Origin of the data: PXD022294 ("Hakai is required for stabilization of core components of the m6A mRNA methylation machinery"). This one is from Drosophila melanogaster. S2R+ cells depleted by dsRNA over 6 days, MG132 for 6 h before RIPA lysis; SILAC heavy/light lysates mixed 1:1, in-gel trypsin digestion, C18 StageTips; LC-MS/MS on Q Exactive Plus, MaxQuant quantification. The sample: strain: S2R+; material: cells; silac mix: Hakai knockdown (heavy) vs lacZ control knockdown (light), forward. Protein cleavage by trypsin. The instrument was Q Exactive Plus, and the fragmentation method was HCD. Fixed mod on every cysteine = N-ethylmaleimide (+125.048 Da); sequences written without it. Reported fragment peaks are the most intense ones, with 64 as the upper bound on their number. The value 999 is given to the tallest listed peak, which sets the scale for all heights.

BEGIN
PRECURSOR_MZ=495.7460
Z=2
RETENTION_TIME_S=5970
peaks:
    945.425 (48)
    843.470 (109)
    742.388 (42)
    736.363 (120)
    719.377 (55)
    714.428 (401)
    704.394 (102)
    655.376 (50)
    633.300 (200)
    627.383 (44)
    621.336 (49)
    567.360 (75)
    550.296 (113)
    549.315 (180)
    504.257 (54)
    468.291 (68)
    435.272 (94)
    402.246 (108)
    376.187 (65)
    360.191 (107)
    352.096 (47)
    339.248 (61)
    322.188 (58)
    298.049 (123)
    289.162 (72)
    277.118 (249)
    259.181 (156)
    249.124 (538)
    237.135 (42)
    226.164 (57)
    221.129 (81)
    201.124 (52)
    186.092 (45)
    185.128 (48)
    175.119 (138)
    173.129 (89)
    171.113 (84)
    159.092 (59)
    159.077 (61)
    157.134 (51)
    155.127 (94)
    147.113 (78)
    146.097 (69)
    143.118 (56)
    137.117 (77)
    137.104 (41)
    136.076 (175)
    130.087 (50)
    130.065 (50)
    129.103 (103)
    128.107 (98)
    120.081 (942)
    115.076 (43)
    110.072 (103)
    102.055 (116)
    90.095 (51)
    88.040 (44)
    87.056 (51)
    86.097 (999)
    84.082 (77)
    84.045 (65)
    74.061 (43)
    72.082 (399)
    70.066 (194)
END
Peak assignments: 175.119 -> y1, 289.162 -> y2, 402.246 -> y3, 549.315 -> y4, 72.082 -> immonium V, 86.097 -> immonium L/I, 87.056 -> immonium N, 120.081 -> immonium F
Peptide: CNVFINR - 95%
Molecular formula: C43H67N13O12S | Backbone bonds with an ion: 4 of 6 | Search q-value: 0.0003 | Protein: T-complex protein 1 subunit beta (CCT2, Q9W392) | Neutral mass: 989.477 Da